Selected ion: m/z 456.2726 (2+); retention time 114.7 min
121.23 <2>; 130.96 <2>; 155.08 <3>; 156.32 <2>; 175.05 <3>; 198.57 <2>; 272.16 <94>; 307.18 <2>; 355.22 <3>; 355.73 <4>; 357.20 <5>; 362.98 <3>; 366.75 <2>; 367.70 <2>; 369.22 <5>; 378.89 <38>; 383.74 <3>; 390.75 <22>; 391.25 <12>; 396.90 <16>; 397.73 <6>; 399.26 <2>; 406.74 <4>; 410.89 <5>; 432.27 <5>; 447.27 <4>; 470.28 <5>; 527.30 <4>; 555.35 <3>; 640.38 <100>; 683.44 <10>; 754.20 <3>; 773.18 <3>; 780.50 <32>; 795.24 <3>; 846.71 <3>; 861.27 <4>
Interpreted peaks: 272.16 (y3) | 555.35 (y6) | 683.44 (y7) | 780.50 (y8) | 390.75 (y8++) | 357.20 (b3) | 470.28 (b4) | 527.30 (b5) | 640.38 (b6) | 369.22 (b7++) | 397.73 (b8++) | 447.27 (precursor-H2O++) | 155.08 (int PG)
Possible identities:
* MPKIGIPGV 99%
Molecular formula: C42H74N10O10S | Monoisotopic mass: 910.5310 Da | Mass error: -0.4 ppm | Bond coverage: 8 of 8 | Source protein: Neuroblast differentiation-associated protein AHNAK (AHNAK, Q09666) | Organism: Homo sapiens | Observed mass: 910.531 Da

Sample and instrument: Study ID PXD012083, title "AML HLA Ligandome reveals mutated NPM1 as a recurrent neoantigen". Organism of origin: Homo sapiens. Recorded for this sample: material: peripheral blood mononuclear cells; clinical group: acute myeloid leukemia; extract: HLA-bound peptides (immunoprecipitation). Peptides analyzed as is, no protease digest. Fragmentation method: CID.